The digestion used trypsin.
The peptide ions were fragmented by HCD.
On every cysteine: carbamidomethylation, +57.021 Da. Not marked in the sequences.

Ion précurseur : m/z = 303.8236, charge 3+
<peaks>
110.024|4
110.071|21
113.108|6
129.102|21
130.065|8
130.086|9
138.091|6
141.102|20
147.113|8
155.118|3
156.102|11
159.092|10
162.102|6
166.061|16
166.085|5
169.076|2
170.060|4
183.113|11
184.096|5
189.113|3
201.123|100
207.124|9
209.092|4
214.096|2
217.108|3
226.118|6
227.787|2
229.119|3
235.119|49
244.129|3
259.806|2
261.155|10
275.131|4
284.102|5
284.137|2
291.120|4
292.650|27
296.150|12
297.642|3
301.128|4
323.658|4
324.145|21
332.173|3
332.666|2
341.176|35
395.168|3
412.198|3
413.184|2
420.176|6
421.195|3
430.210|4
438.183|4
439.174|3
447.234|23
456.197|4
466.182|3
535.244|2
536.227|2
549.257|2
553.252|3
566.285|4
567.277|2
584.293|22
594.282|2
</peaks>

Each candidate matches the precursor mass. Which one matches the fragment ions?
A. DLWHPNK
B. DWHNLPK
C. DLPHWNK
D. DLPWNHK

C (DLPHWNK).

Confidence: firm, 99%
Identified fragments:
147.113,y_1
261.155,y_2
447.234,y_3
584.293,y_4
292.650,y_4++
341.176,y_5++
227.787,y_5+++
229.119,b_2
129.102,y_1-H2O
130.086,y_1-NH3
244.129,y_2-NH3
430.210,y_3-NH3
566.285,y_4-H2O
284.137,y_4-NH3++
332.666,y_5-NH3++
201.123,a_2
207.124,internal PH-CO
235.119,internal PH
296.150,internal HW-CO
301.128,internal WN
324.145,internal HW
421.195,internal PHW
535.244,internal PHWN
110.071,imm(H)
159.092,imm(W)